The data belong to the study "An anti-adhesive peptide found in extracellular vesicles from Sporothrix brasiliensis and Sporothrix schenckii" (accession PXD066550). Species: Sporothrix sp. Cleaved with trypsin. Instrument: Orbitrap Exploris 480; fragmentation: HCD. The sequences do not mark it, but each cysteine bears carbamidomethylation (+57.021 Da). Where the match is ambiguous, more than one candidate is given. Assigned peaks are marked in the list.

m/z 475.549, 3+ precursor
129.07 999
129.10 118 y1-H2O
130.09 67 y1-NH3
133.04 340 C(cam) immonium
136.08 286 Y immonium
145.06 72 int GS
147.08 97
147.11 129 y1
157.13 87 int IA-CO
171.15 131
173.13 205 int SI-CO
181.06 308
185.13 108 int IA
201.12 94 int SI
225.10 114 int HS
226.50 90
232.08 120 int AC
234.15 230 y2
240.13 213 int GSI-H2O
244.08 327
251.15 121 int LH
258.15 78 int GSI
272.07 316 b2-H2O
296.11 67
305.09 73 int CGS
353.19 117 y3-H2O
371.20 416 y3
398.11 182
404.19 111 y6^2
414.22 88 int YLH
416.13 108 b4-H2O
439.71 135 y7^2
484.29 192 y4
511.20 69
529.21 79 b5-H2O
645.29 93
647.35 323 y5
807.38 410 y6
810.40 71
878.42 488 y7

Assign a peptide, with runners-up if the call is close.
#1 ECGSIACYLHSK | 99%